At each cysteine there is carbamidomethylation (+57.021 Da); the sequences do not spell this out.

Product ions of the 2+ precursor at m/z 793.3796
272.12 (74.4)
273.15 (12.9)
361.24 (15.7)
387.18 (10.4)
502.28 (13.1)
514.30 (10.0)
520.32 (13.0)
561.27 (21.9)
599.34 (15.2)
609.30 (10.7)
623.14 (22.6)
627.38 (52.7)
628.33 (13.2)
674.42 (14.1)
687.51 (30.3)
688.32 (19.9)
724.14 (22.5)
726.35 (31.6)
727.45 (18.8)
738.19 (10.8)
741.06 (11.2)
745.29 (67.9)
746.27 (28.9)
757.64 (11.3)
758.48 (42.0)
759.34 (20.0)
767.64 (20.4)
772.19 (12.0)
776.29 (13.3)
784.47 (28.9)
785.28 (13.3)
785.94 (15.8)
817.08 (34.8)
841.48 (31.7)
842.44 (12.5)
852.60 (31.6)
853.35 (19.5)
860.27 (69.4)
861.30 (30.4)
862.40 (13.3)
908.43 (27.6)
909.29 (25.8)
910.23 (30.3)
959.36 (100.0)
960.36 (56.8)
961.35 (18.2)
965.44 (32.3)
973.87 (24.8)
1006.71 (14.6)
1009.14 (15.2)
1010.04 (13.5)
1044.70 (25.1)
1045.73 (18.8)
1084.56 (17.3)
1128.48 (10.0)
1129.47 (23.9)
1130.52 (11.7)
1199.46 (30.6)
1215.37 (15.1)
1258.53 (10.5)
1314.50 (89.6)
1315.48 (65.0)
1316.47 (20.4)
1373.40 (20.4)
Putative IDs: {"LVDEGIVDGWDDPR": "99%"}
Calculated monoisotopic mass: 1584.7420 Da; Error: +1.7 ppm; Intensity explained: 57%; Measured neutral mass: 1584.745 Da
Fragment annotation:
* 272.12 = y(2)
* 387.18 = y(3)
* 502.28 = y(4)
* 514.30 = b(5)
* 599.34 = a(6)
* 609.30 = b(6)-H2O
* 627.38 = b(6)
* 628.33 = b(6) iso1
* 687.51 = y(12)++
* 726.35 = b(7)
* 727.45 = b(7) iso1
* 745.29 = y(6)
* 746.27 = y(6) iso1
* 784.47 = precursor-H2O++
* 841.48 = b(8)
* 842.44 = b(8) iso1
* 860.27 = y(7)
* 861.30 = y(7) iso1
* 959.36 = y(8)
* 960.36 = y(8) iso1
* 1084.56 = b(10)
* 1129.47 = y(10)
* 1130.52 = y(10) iso1
* 1199.46 = b(11)
* 1258.53 = y(11)
* 1314.50 = b(12)
* 1315.48 = b(12) iso1

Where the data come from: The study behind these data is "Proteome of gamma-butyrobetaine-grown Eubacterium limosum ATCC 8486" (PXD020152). Species sampled: Eubacterium limosum. The sample: strain: ATCC 8486; genome: CP019962.1; material: cells; treatment: gamma-butyrobetaine as growth substrate; dose: 50 mM; medium: defined anaerobic low salt medium. The enzyme used for digestion was trypsin. The mass spectrometer used for acquisition was Orbitrap Fusion. The fragment scans are low resolution (about ±0.5 m/z).